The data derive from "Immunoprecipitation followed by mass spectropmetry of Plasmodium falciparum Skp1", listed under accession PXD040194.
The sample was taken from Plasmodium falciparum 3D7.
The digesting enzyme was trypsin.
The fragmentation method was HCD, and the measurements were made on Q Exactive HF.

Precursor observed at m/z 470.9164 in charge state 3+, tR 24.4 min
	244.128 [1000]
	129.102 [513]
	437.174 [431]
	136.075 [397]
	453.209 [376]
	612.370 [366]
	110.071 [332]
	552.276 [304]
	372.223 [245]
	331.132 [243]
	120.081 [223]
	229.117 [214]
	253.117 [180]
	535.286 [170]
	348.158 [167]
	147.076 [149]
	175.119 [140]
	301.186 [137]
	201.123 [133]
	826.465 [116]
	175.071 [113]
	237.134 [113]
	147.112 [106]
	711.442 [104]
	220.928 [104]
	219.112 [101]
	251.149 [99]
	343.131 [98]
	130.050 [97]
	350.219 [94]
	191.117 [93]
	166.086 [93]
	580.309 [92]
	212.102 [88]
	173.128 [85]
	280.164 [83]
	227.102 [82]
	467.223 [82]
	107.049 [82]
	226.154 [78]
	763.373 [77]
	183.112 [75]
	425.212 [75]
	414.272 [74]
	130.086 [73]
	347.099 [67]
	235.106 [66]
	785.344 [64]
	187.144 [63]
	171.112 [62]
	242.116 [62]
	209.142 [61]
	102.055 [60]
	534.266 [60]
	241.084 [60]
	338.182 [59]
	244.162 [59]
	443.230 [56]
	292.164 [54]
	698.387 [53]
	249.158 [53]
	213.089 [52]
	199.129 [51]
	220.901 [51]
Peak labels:
- 110.071: immonium H
- 130.050: y1-NH3
- 136.075: immonium Y
- 147.076: y1
- 175.071: a2
- 227.102: y2-NH3
- 244.128: y2
- 338.182: int. SIH
- 350.219: int. IHV
- 372.223: y3
- 425.212: a4
- 453.209: b4
- 534.266: b5-H2O
- 535.286: y4
- 552.276: b5
- 763.373: b7
Proposed peptide: DSIHVPNIYKPQ
Assignment confidence: almost certain
Modified residues: none; Molecular formula: C64H99N17O19; Precursor mass error: -2.1 ppm; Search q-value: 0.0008; Source protein: Merozoite surface protein 1 (MSP1, Q8I0U8); Residues: 665-676; Organism: Plasmodium falciparum; Precursor neutral mass: 1409.727 Da; Cleavage: one end was not made by the enzyme; Order taken from the database: D1-H4, P6-N7